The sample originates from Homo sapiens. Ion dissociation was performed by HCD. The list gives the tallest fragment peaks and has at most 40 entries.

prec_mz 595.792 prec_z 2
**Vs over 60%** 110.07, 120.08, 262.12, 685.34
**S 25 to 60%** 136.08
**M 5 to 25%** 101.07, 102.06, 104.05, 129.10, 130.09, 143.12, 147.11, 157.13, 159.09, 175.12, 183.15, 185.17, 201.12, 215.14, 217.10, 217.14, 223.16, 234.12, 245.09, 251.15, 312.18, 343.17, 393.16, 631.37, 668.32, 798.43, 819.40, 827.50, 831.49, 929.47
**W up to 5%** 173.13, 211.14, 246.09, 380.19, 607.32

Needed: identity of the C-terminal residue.
Arginine (R)

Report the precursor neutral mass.
Mass (neutral) 1189.569 Da, computed as (m/z − 1.00728) × 2.

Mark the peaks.
Imm-E: 102.06
Imm-M: 104.05
Imm-H: 110.07
Imm-F: 120.08
y1: 175.12
int(IP-CO): 183.15
int(IP): 211.14
a2: 234.12
b2-NH3: 245.09
int(NM): 246.09
b2: 262.12
y2: 312.18
y5++: 343.17
b3: 393.16
y5-NH3: 668.32
y5: 685.34
y6: 798.43
y7: 929.47

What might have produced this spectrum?
FNMIPFEHR 0.99